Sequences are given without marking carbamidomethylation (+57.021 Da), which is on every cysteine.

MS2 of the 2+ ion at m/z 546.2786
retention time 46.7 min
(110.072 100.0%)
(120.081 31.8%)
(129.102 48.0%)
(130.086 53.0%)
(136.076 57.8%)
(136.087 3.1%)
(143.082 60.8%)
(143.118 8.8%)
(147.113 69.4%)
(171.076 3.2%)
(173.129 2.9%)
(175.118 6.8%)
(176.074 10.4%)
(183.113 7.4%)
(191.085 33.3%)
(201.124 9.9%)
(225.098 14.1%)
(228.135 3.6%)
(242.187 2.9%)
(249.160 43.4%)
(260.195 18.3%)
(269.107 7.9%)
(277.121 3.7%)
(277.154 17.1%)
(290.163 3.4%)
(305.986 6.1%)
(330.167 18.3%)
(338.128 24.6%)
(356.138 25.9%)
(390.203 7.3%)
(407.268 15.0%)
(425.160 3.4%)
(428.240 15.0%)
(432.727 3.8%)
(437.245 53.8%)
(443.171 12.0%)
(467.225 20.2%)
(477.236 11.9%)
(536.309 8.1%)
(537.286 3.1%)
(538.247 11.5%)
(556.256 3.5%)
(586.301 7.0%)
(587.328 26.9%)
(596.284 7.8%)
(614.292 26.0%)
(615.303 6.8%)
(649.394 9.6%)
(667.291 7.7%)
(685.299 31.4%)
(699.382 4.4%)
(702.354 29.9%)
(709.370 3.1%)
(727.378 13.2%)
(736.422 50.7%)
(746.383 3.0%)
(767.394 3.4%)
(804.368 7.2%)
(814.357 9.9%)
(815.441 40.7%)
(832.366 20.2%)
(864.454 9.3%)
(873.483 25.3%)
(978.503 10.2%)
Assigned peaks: 110.072 [immonium H], 120.081 [immonium F], 129.102 [y1-H2O], 130.086 [y1-NH3], 147.113 [y1], 173.129 [internal-SL-CO], 183.113 [internal-SL-H2O], 191.085 [a2], 201.124 [internal-SL], 225.098 [internal-HS], 242.187 [y2-H2O], 260.195 [y2], 269.107 [internal-MH], 277.121 [internal-EF], 330.167 [internal-SLE], 338.128 [b3-H2O], 356.138 [b3], 390.203 [internal-LEF], 407.268 [y3], 425.160 [b4-H2O], 428.240 [y7-H2O²⁺], 437.245 [y7²⁺], 443.171 [b4], 467.225 [internal-HSLE], 477.236 [internal-SLEF], 536.309 [y4], 538.247 [b5-H2O], 556.256 [b5], 649.394 [y5], 667.291 [b6-H2O], 685.299 [b6], 736.422 [y6], 804.368 [a7], 814.357 [b7-H2O], 832.366 [b7], 873.483 [y7]
Match: SMHSLEFIK
Assignment confidence: very strong
Molecular formula: C49H78N12O14S
Precursor mass error: -5.0 ppm
Share of listed intensity explained: 65%
Cleavages seen: 7 of 8
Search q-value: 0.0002
Observed mass: 1090.543 Da
Order not fixed by the main ion series: S1-M2

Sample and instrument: The sample originates from Clostridioides difficile 630. Recorded for this sample: strain: 630; material: spores; extract: total spore proteins, urea 8 M. Digested with trypsin. Instrument and fragmentation method: Q Exactive HF, HCD.